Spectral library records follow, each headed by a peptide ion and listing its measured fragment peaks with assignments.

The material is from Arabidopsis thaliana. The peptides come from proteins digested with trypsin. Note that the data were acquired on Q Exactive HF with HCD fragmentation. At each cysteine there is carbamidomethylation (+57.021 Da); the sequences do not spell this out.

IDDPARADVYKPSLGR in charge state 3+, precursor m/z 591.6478
143.118	8	?
147.113	7	?
158.092	7	y1-NH3
159.091	14	?
167.093	13	?
171.077	10	?
175.119	31	y1
189.087	14	?
201.124	9	a2
209.104	11	?
215.138	6	?
217.082	8	?
226.119	7	?
229.118	8	b2
244.093	9	?
265.159	15	y5++
275.125	9	?
361.209	25	?
389.720	7	?
429.738	23	?
432.257	12	y4
458.250	8	?
511.259	10	int(PARAD)
512.271	8	?
513.316	72	?
525.761	7	?
529.309	100	y5
571.288	6	?
578.295	9	?
580.294	16	?
584.352	75	?
584.975	13	?
585.643	8	precursor-H2O+++
594.288	11	?
595.650	9	?
595.983	18	?
610.333	6	int(PARADV)
629.815	13	?
657.409	9	y6
667.673	6	?
668.008	10	?
709.327	9	?
715.400	49	y13++
721.412	37	?
728.412	10	?
744.867	6	?
745.390	9	?
772.916	11	y14++
773.403	20	?
829.473	7	?
830.426	27	y15++
841.496	12	?
854.398	23	b8
856.431	16	?
901.493	15	?
913.454	42	?
927.467	10	?
953.469	16	b9
993.488	7	?
1046.518	25	?
1050.514	22	?
1088.536	8	a10
1116.533	17	b10
1143.540	8	?
Est. probability: 0.99

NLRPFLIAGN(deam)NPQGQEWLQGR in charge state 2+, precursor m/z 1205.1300
145.839	2	?
145.852	4	?
158.093	2	y1-NH3
175.119	8	y1
186.088	4	int(QG)
200.139	2	a2
226.119	4	int(PQ)
228.134	3	b2
232.140	3	y2
283.140	2	int(PQG)
299.172	5	int(LQG)
333.123	3	?
360.199	2	y3
384.236	15	b3
398.241	4	?
432.192	3	?
497.309	3	?
612.829	3	?
659.363	12	y5
724.425	2	b6-NH3
766.391	3	?
769.398	2	?
788.412	2	y6
806.454	6	?
854.529	3	b7
925.574	2	b8
973.489	3	y8
982.590	3	b9
1000.600	7	?
1071.567	2	?
1080.588	3	b10-NH3
1083.064	3	y19-NH3++
1094.081	13	?
1097.612	100	b10
1175.602	2	?
1176.607	3	?
1181.571	2	y10-NH3
1182.609	4	?
1187.616	3	?
1195.649	4	?
1196.131	22	precursor-H2O++
1196.619	50	precursor-NH3++
1198.599	11	y10
1210.682	3	?
1211.657	9	b11
1294.631	3	y11-H2O
1295.622	6	y11-NH3
1312.639	94	y11
1338.627	2	?
1381.655	3	?
1409.665	3	y12-H2O
1427.677	4	y12
1436.774	2	b13
1484.686	4	y13
1531.764	10	?
1554.741	2	?
1555.726	5	y14
1603.835	4	b15-H2O
1668.802	3	y15
1749.906	2	?
1750.882	6	b16
1863.928	3	?
2025.066	3	?
2026.029	9	y18
Est. probability: 0.99